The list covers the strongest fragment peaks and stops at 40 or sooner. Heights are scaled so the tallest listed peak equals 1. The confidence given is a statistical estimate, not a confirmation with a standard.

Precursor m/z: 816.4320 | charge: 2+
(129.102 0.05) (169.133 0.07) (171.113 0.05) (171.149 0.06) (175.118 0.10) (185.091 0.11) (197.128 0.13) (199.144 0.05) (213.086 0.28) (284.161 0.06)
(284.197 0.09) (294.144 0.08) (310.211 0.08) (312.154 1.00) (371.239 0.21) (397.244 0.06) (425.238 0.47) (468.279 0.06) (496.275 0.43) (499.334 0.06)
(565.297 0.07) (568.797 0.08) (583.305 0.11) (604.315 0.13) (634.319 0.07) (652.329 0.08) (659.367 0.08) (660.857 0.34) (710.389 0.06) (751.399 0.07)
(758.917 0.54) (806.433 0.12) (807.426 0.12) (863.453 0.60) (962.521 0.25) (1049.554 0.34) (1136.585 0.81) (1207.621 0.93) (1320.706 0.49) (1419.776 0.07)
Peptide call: DPVLASSVGFC(+57.02)KPVR
Posterior probability: 99%
Other possibilities: nothing close
Mods: carbamidomethylation on C11; Precursor mass error: -0.4 ppm; Bonds covered: 13 of 14; Measured neutral mass: 1630.849 Da; Termini: one end was not made by the enzyme
Ions assigned:
mz,ion
169.133,internal-PV-CO
175.118,y1
185.091,a2
197.128,internal-PV
213.086,b2
284.161,a3
284.197,internal-VLA
294.144,b3-H2O
310.211,internal-PVL
312.154,b3
371.239,y3
397.244,a4
425.238,b4
468.279,a5
496.275,b5
499.334,y4
565.297,b6-H2O
568.797,y10^2
583.305,b6
604.315,y11^2
652.329,b7-H2O
659.367,y5
660.857,y12^2
710.389,y13^2
751.399,b8-H2O
758.917,y14^2
806.433,y6
807.426,prec-H2O^2
863.453,y7
962.521,y8
1049.554,y9
1136.585,y10
1207.621,y11
1320.706,y12
1419.776,y13

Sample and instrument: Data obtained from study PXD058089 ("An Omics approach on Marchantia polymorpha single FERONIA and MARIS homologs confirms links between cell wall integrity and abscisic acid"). Source organism: Marchantia polymorpha. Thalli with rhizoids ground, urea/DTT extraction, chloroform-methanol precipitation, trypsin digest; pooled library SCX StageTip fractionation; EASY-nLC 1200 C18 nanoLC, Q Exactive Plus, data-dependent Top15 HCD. enzyme=trypsin. Run on Q Exactive Plus, fragmented with HCD.